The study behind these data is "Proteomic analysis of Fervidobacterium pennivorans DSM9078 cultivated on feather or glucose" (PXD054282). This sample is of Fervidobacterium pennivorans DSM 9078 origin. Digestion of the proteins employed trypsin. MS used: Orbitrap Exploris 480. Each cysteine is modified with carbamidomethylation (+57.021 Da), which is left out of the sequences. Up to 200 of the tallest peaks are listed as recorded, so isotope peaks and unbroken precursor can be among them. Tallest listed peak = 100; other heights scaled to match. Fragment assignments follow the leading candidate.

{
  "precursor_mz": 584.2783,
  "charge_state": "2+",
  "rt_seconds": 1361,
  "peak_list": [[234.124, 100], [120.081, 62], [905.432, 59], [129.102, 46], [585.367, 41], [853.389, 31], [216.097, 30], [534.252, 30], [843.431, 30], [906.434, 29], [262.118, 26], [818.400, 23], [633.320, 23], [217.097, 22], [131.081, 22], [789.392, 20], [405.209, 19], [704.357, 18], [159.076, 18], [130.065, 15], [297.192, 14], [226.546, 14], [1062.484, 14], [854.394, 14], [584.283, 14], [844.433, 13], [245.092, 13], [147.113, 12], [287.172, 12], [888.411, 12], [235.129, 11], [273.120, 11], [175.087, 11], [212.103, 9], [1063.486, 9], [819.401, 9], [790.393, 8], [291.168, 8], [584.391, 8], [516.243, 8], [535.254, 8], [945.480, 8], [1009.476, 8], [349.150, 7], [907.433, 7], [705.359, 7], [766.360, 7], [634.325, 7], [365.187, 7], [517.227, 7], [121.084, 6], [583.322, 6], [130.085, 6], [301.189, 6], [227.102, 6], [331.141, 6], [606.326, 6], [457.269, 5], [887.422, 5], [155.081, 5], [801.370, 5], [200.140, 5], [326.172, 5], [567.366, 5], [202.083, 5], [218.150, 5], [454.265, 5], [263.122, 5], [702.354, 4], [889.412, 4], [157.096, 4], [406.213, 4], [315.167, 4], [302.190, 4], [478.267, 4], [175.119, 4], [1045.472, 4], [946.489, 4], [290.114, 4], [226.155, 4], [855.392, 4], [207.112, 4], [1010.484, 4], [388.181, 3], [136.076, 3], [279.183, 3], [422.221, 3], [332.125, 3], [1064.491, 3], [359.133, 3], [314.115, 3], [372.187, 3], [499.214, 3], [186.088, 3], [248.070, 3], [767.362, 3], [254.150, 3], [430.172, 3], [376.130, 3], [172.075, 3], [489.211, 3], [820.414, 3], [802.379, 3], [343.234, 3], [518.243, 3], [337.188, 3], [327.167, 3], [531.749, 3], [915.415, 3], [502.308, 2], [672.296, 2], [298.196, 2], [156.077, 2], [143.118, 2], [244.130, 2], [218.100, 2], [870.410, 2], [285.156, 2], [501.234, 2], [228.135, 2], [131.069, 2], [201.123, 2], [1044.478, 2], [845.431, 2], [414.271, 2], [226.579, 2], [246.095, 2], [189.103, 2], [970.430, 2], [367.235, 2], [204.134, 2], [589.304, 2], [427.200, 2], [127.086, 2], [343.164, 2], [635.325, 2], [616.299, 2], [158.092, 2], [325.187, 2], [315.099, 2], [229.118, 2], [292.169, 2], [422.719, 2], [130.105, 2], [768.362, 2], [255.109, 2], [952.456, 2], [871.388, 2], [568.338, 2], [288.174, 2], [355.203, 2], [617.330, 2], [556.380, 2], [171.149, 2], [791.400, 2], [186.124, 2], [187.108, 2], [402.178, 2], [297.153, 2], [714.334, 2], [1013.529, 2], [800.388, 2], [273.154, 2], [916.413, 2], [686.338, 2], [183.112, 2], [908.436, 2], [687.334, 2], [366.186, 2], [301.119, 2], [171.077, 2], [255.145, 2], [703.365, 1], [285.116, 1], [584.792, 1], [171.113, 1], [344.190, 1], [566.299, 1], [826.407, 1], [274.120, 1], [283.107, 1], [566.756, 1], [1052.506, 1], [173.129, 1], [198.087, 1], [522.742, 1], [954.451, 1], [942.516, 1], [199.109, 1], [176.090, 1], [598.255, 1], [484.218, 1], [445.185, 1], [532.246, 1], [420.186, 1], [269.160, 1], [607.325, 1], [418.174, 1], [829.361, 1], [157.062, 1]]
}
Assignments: y1 +K 147.113 | y2 +A 218.150 | y3 +M(+15.99) 365.187 | y4 +L 478.267 | y5 +Q 606.326 | y6 +C 766.360 | y7 +S 853.389 | y7^2 427.200 | y8 +V 952.456 | y9 +G 1009.476 | b2 +SA 159.076 | b3 +G 216.097 | b4 +V 315.167 | y1-H2O 129.102 | y1-NH3 130.085 | y2-H2O 200.140 | y2-NH3 201.123 | y3-CH4SO 301.189 | y4-CH4SO 414.271 | y5-NH3 589.304 | y7-CH4SO 789.392 | y9-CH4SO 945.480 | y10-H2O^2 531.749 | b3-H2O 198.087 | b4-H2O 297.153 | a2 131.081 | a4 287.172 | y1-H2O M+1 130.105 | a4 M+1 288.174 | y10-H2O^2 M+1 532.246 | y5 M+1 607.325 | y6 M+1 767.362 | y6 M+2 768.362 | y7-CH4SO M+1 790.393 | y7-CH4SO M+2 791.400 | y7 M+1 854.394 | y7 M+2 855.392 | y9-CH4SO M+1 946.489 | y9 M+1 1010.484
Potential peptides:
- SAGVSCQLM(+15.99)AK	0.99
PTMs: oxidation on M9
Elemental formula: C46H82N14O17S2
Calculated monoisotopic mass: 1166.5424 Da
Precursor error: -0.3 ppm
Explained intensity: 23%
Taxon: Fervidobacterium pennivorans
Precursor neutral mass: 1166.542 Da
Order not fixed by the main ion series: S1-A2